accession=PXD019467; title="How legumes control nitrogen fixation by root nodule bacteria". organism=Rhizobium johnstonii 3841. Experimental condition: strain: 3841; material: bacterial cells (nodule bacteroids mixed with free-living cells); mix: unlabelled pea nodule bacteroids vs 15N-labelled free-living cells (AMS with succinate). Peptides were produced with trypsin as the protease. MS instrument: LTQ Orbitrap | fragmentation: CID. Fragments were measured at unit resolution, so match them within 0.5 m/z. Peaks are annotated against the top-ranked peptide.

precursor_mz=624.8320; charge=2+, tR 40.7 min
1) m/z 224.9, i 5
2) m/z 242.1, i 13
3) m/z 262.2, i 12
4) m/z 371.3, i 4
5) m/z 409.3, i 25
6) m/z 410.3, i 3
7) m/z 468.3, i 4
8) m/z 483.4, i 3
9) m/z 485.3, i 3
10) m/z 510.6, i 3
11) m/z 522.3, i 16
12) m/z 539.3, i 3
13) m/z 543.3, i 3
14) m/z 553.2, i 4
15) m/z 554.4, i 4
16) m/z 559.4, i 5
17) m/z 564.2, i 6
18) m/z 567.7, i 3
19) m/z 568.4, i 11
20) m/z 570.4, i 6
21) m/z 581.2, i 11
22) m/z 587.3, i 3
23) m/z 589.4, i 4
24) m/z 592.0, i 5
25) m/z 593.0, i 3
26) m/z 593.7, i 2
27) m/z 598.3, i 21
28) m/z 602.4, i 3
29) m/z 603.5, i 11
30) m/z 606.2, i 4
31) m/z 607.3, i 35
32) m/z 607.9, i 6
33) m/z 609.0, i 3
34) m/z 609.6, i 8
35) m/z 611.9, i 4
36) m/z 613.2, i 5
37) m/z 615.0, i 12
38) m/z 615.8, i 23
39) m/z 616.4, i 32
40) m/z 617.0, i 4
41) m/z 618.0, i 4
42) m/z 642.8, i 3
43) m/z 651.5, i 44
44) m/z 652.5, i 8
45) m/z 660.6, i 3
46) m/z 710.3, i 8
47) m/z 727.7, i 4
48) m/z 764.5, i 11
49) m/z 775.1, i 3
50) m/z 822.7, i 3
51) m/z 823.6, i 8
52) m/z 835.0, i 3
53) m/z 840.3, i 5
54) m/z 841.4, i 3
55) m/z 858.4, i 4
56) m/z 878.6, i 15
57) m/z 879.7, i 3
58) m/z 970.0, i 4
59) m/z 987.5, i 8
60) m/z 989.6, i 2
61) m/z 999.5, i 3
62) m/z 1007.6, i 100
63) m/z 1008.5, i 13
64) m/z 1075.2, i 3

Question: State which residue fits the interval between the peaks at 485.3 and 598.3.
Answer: Observed difference: 113.0. Matching residue: leucine or isoleucine (L/I). Residue mass: 113.1.

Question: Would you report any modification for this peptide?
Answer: No modifications to list.

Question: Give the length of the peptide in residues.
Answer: 10 residues in total.

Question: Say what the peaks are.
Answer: y2 +SR = 262.2, y3 +F = 409.3, y4 +L = 522.3, y5 +E = 651.5, y6 +I = 764.5, y7 +N = 878.6, y8 +E = 1007.6, y9 2+ +Q = 568.4, b2 +LQ = 242.1, b3 +E = 371.3, b4 +N = 485.3, b5 +I = 598.3, y8-H2O = 989.6, b4-NH3 = 468.3, b7-NH3 = 823.6, a5 = 570.4, prec-H2O 2+ = 615.8, y3 isotope = 410.3, y5 isotope = 652.5, y7 isotope = 879.7, y8 isotope = 1008.5

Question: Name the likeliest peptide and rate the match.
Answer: LQENIELFSR
Probability: 99%

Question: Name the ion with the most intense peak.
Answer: The ion y8 gives the peak at m/z 1007.6; it corresponds to the last 8 residues (ENIELFSR), charge 1+.